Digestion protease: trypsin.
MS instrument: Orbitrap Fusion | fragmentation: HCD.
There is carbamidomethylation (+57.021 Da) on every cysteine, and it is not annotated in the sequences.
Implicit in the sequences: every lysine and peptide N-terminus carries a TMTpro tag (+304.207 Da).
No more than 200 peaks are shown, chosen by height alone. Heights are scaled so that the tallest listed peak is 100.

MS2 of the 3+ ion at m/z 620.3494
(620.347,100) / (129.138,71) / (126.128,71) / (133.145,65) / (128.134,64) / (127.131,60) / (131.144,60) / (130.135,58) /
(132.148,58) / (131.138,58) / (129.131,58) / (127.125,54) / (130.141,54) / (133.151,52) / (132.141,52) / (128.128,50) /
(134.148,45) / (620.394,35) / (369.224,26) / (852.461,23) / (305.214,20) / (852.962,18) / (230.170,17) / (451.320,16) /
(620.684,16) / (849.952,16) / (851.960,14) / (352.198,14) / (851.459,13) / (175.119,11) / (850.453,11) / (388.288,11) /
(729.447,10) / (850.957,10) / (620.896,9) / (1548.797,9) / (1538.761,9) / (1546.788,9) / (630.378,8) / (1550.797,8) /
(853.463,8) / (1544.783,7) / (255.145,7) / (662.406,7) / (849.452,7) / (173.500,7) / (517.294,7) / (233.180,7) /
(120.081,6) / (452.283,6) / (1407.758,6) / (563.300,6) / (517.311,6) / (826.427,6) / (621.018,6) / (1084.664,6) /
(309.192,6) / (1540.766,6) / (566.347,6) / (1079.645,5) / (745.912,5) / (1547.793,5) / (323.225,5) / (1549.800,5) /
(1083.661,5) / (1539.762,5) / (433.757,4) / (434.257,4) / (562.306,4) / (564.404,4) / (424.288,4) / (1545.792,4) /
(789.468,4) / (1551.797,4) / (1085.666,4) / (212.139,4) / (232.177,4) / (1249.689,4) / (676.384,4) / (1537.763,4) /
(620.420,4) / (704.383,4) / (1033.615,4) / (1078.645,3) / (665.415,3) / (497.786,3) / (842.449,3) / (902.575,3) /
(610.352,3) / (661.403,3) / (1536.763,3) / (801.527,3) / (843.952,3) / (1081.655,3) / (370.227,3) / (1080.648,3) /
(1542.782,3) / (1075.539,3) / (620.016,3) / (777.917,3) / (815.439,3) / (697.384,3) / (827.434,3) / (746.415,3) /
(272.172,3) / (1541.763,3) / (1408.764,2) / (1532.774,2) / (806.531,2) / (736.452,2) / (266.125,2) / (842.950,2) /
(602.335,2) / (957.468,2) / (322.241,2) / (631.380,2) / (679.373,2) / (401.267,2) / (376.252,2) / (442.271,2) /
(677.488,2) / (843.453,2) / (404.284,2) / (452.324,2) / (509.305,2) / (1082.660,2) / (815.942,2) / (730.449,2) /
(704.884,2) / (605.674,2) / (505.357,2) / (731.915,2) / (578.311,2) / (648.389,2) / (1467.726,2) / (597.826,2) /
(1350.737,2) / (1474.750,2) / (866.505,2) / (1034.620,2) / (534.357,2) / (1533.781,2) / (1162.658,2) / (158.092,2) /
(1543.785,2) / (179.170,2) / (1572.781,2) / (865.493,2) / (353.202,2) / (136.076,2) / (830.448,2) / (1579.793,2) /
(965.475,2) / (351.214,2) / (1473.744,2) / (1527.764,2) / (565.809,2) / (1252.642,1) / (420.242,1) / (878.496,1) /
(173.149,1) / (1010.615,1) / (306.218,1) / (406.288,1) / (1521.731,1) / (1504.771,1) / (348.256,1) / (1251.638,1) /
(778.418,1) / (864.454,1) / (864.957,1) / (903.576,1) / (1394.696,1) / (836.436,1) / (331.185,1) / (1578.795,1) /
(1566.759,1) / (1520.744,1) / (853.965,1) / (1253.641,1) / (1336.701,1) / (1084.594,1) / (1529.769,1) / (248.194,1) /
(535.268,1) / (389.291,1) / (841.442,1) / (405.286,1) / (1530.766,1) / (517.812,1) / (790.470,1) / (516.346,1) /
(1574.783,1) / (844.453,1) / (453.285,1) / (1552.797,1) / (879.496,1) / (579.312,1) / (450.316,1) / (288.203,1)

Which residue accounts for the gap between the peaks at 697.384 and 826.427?
gap=129.043; residue=glutamate (E); residue mass=129.043

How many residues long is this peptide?
Residues: 11.

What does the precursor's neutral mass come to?
1858.026 Da, where the mass equals 3 times (m/z − 1.00728).

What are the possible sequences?
- FGTSEMTKPPR (99%)

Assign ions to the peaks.
* 175.12 = y1
* 272.17 = y2
* 369.22 = y3
* 801.53 = y4
* 401.27 = y4++
* 902.58 = y5
* 1033.62 = y6
* 517.31 = y6++
* 1162.66 = y7
* 1249.69 = y8
* 1350.74 = y9
* 1407.76 = y10
* 704.38 = y10++
* 452.28 = b1
* 509.31 = b2
* 610.35 = b3
* 697.38 = b4
* 826.43 = b5
* 957.47 = b6
* 745.91 = b8++
* 158.09 = y1-NH3
* 255.15 = y2-NH3
* 351.21 = y3-H2O
* 352.20 = y3-NH3
* 679.37 = b4-H2O
* 424.29 = a1
* 620.35 = precursor+++
* 120.08 = imm. F
* 305.21 = whole tag
* 126.13 = reporter ion
* 127.13 = reporter ion
* 127.13 = reporter ion
* 128.13 = reporter ion
* 128.13 = reporter ion
* 129.13 = reporter ion
* 129.14 = reporter ion
* 130.14 = reporter ion
* 130.14 = reporter ion
* 131.14 = reporter ion
* 131.14 = reporter ion
* 132.14 = reporter ion
* 132.15 = reporter ion
* 133.15 = reporter ion
* 133.15 = reporter ion
* 134.15 = reporter ion
* 306.22 = whole tag isotope
* 353.20 = y3-NH3 isotope
* 370.23 = y3 isotope
* 453.29 = b1 isotope
* 517.81 = y6++ isotope
* 620.68 = precursor+++ isotope
* 621.02 = precursor+++ 2nd isotope
* 704.88 = y10++ isotope
* 746.42 = b8++ isotope
* 827.43 = b5 isotope
* 903.58 = y5 isotope
* 1034.62 = y6 isotope
* 1408.76 = y10 isotope

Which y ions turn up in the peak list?
y1, y2, y3, y4, y5, y6, y7, y8, y9 and y10.

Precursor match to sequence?
The calculated m/z comes out at 620.3495, for an error of -0.2 ppm.

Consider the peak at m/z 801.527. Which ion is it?
m/z: 801.527 | Ion: y4 | Description: the last 4 residues (KPPR), charge 1+

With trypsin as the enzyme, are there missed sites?
Zero missed sites.